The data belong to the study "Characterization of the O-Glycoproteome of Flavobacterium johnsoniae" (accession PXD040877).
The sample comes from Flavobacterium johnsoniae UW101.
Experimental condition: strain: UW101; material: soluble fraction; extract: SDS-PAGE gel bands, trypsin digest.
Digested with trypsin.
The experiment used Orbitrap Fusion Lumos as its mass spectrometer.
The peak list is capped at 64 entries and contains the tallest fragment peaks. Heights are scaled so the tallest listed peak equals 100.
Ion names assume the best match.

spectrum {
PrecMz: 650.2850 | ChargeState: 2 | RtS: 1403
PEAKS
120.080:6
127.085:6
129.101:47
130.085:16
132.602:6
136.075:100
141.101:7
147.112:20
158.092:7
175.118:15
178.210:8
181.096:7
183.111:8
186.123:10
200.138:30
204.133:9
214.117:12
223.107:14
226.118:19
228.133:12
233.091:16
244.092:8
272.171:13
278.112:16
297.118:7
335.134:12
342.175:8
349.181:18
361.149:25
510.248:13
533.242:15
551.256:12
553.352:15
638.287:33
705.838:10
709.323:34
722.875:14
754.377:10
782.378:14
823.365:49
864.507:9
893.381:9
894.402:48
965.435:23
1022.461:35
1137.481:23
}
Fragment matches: y1+ +R (175.118), y3+ +SS (349.181), y4+ +W[Oxidation] (551.256), y5+ +S (638.287), y6+ +A (709.323), y7+ +N (823.365), y8+ +A (894.402), y9+ +A (965.435), y10+ +G (1022.461), b2+ +YN (278.112), b3+ +G (335.134), y1-NH3+ (158.092), y4-H2O+ (533.242), ASW[Oxidation] internal (361.149), immonium Y (136.075)
What it could be: {"YNGAANASW[Oxidation]SSR": "good"}
Elemental formula: C54H78N18O20
Precursor mass error: -6.6 ppm
Share of listed intensity explained: 52%
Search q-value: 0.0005
Source protein: Succinate dehydrogenase (Or fumarate reductase) cytochrome b subunit, b558 family (Fjoh_0677, A5FM53)
Protein positions: 95-106
Organism: Flavobacterium johnsoniae
Precursor neutral mass: 1298.555 Da